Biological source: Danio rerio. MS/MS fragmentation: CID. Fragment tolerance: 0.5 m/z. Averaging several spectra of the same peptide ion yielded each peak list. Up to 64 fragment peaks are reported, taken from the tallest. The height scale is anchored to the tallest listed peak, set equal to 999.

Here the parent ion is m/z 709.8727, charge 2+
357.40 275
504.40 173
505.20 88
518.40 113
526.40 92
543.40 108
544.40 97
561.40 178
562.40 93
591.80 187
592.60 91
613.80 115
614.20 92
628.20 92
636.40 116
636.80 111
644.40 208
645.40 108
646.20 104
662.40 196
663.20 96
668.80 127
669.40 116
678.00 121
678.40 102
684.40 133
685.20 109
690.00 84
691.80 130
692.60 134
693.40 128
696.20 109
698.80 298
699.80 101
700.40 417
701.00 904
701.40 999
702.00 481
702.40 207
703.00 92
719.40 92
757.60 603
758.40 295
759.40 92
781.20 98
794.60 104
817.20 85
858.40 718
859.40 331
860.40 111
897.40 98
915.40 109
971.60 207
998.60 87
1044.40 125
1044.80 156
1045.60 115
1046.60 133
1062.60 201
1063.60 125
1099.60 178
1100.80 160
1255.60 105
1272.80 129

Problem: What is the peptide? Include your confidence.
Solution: M(ox)ATQLTGPVM(ox)PIK
Assignment confidence: confident, 99%

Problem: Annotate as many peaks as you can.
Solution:
357.40: y3+
504.40: y4+
543.40: b5-H2O+
561.40: b5+
636.40: y12++
644.40: b6-H2O+
662.40: b6+
700.40: y6+
701.00: prec-H2O++
719.40: b7+
757.60: y7+
758.40: y7+ iso1
858.40: y8+
859.40: y8+ iso1
915.40: b9+
971.60: y9+
1062.60: b10+
1063.60: b10+ iso1
1099.60: y10+
1255.60: b12-NH3+
1272.80: b12+

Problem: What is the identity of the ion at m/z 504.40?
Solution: The ion y4+ accounts for m/z 504.40: the last 4 residues (MPIK), charge 1+.

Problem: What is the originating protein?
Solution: Large ribosomal subunit protein eL13 (rpl13, Q90Z10), residues 146 to 158.